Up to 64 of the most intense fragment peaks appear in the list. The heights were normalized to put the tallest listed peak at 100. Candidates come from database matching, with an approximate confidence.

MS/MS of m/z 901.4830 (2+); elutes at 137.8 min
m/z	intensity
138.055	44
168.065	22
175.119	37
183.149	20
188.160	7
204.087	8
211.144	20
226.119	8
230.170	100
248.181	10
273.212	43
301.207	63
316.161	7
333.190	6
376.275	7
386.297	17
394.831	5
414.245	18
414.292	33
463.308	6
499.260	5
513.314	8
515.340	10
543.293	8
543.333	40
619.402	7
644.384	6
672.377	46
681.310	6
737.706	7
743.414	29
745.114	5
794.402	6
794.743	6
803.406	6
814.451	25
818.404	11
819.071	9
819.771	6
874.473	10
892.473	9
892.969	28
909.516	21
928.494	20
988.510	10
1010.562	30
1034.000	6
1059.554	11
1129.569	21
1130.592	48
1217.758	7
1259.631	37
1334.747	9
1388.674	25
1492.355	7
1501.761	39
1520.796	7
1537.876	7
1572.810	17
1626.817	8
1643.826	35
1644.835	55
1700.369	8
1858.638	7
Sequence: (+229.16)-ALEEAANSGGLNLSAR
Estimated probability: 0.99
Calculated monoisotopic mass: 1800.9533 Da
Mass error: -1.0 ppm
Intensity explained: 60%
Bond coverage: 10 of 15
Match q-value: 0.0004
From protein: Leucine-rich repeat and calponin homology domain-containing protein 1 (LRCH1, Q9Y2L9)
Position in protein: 66-81
Taxon: Homo sapiens
Order not shown by the fragments: S8-G10, L11-L13, S14-A15
Labelled peaks:
m/z 175.119: y1
m/z 333.190: y3
m/z 874.473: y9
m/z 988.510: y10
m/z 1059.554: y11
m/z 1130.592: y12
m/z 1259.631: y13
m/z 1388.674: y14
m/z 1501.761: y15
m/z 301.207: b1
m/z 414.292: b2
m/z 543.333: b3
m/z 672.377: b4
m/z 743.414: b5
m/z 814.451: b6
m/z 928.494: b7
m/z 1129.569: b10
m/z 316.161: y3-NH3
m/z 543.293: y5-NH3
m/z 273.212: a1
m/z 386.297: a2
m/z 515.340: a3
m/z 644.384: a4
m/z 892.473: precursor-H2O²⁺
m/z 892.969: precursor-NH3²⁺
m/z 230.170: intact tag

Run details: The sample was sourced from Homo sapiens. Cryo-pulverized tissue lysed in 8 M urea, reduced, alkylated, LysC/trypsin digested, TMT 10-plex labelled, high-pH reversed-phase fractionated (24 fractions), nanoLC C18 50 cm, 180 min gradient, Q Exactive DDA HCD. The sample: material: lung tissue; clinical group: never-smoker lung adenocarcinoma without EGFR or ALK alteration; extract: tryptic peptides, high-pH reversed-phase fraction, global proteome; fraction: 8. The protease used was trypsin. Instrument and fragmentation method: Q Exactive, HCD.